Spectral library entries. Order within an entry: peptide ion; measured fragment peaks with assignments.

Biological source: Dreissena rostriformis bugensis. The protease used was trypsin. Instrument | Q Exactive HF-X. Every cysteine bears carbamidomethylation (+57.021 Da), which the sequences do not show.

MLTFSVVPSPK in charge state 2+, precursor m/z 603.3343
104.053  18 (immonium M)
120.081  22 (immonium F)
129.102  9 (y1-H2O)
130.065  9
132.081  5
136.075  6
147.113  7 (y1)
159.092  26
170.060  11
172.116  26
175.120  6
185.092  4 (int PS)
187.071  4
187.089  6
191.118  4
197.129  4 (int VP)
200.144  10
215.140  7 (int LT)
217.137  100 (a2)
219.113  4
221.129  24 (int TF-CO)
226.155  9 (y2-H2O)
227.155  5
244.166  45 (y2)
245.132  34 (b2)
248.160  10
249.124  9 (int TF)
255.149  26
272.176  36
283.143  6
300.174  6
316.119  6
316.161  5
318.145  7 (int TFS-H2O)
328.168  12 (b3-H2O)
331.198  9 (y3)
336.156  5 (int TFS)
340.166  4
341.182  8
346.178  22 (b3)
395.229  4
410.240  25 (y4-H2O)
417.213  11
428.251  75 (y4)
447.242  4
474.271  6
492.282  52
502.334  4
516.281  4
527.319  16 (y5)
586.369  6
591.348  5
615.421  4
626.389  10 (y6)
686.450  10
713.418  40 (y7)
757.493  10
860.490  22 (y8)
886.533  5
906.458  20
961.534  31 (y9)
987.576  5
1019.540  5
1020.527  4
Probability: 99%

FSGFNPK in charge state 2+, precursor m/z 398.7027
102.055  2
103.054  3
110.071  4
120.081  100 (immonium F)
129.102  12 (y1-H2O)
130.086  5 (y1-NH3)
133.043  1
136.075  17
147.113  10 (y1)
159.091  3
162.091  6
169.097  2
175.119  6
186.091  3
197.129  2
207.113  10 (a2)
215.139  5
216.139  2
226.119  1
226.155  5 (y2-H2O)
234.145  3
235.107  2 (b2)
240.134  2
243.133  2
244.108  2
244.165  22 (y2)
249.123  14
251.103  1
258.099  4
258.145  3
262.119  2 (int FN)
275.124  8
276.157  2
277.119  4
277.157  1
291.166  11
292.129  2 (b3)
296.161  1
313.187  2
318.124  2
326.171  1
335.150  2
341.183  4 (y3-NH3)
358.209  4 (y3)
369.201  2
388.183  2
389.172  1
389.237  1
406.193  14
482.216  6
487.204  2
501.269  2
517.333  2
519.276  9
552.298  2
553.303  3
562.297  10 (y5)
595.296  2
630.306  3
632.365  3
648.321  4
649.328  18 (y6)
682.352  2
725.385  3
Probability: 99%

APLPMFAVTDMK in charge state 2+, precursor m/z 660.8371
110.071  9
120.081  34 (immonium F)
126.055  6
129.102  33 (y1-H2O)
130.086  11 (y1-NH3)
136.076  18
141.102  38 (a2)
143.117  16 (int AV-CO)
147.113  21 (y1)
153.102  11
159.092  7
169.097  100 (b2)
171.112  13 (int AV)
173.128  15 (int VT-CO)
175.119  11
183.113  14 (int VT-H2O)
183.149  18 (int PL-CO)
185.092  6
199.180  9
201.105  14 (int PM-CO)
201.124  12 (int VT)
203.103  8
211.144  11 (int PL)
215.140  8
228.134  6
229.099  21 (int PM)
231.098  11
278.154  25 (y2)
282.180  13 (b3)
296.122  7
312.155  14
314.132  16
357.157  6
376.167  11 (int PMF)
381.209  6
401.286  6
410.295  7
427.217  8
447.207  26 (int PMFA)
454.212  11
494.225  19 (y4)
496.617  11
496.947  6
517.822  9
520.248  11 (y9 2+)
546.274  16 (int PMFAV)
593.300  10 (y5)
613.365  8
647.326  6
664.327  10 (y6)
695.897  14
744.427  27
762.349  17
769.410  15
792.948  9
811.399  26 (y7)
937.580  6
942.439  13 (y8)
1034.646  27
1035.629  6
1039.494  76 (y9)
1110.588  10
1111.577  20
1152.564  7 (y10)
Probability: 99%

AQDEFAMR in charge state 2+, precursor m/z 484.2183
101.071  8 (immonium Q)
102.055  17 (immonium E)
104.053  14 (immonium M)
110.071  17
120.081  76 (immonium F)
129.102  66
130.087  22
136.076  41
147.113  27
155.082  11
158.092  8 (y1-NH3)
159.076  11
159.091  12
166.049  11
172.071  6
175.119  39 (y1)
183.076  34 (b2-NH3)
199.070  6
200.103  31 (b2)
200.138  8
201.123  10
204.134  8
226.154  6
235.143  7
244.165  7
245.075  9 (int DE)
251.102  37
258.143  9
272.172  95
276.156  7
279.098  12
288.203  6
289.132  11 (y2-NH3)
300.102  11
302.113  7
306.159  10 (y2)
319.140  9
353.154  6
357.248  6
360.169  7 (y3-NH3)
377.200  16 (y3)
390.200  10
392.143  6 (int DEF)
439.694  12 (y7-H2O 2+)
442.276  7
510.254  6
524.264  31 (y4)
543.315  6
550.263  17
575.282  10
581.295  10
582.395  7
612.368  6
635.295  7 (y5-H2O)
649.333  10
652.331  10
653.307  41 (y5)
688.352  6
689.359  7
719.388  7
753.332  7
768.334  100 (y6)
770.351  8
879.366  26 (y7-NH3)
Probability: 99%